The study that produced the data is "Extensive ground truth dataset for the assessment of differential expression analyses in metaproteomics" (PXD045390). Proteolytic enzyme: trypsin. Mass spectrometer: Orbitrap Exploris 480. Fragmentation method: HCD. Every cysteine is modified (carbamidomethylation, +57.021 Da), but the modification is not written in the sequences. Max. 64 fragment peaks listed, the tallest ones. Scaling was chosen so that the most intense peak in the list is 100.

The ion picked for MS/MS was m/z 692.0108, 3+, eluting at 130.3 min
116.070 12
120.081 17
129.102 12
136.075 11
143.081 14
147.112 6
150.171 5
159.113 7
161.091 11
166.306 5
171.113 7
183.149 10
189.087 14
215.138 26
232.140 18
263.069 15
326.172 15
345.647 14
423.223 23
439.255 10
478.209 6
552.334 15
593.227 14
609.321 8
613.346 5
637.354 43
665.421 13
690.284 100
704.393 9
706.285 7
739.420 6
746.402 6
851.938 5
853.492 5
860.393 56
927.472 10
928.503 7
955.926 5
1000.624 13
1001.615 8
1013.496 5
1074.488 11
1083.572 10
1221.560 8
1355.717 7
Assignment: STPIDLLIM(+15.99)DVGLPDMDGR (prob. 90%)
Molecular formula: C88H148N22O31S2 | Error: -0.8 ppm | Bond coverage: 6 of 18
Interpreted peaks: y6 at 690.284 | y8 at 860.393 | y2 at 232.140 | internal PIDLL at 552.334 | internal PID at 326.172 | internal M(+15.99)D at 263.069 | y6++ at 345.647 | b2 at 189.087 | internal PIDLLI at 665.421 | a2 at 161.091 | y10 at 1074.488 | internal PIDL at 439.255 | b6-H2O at 609.321 | internal GL at 171.113 | y4 at 478.209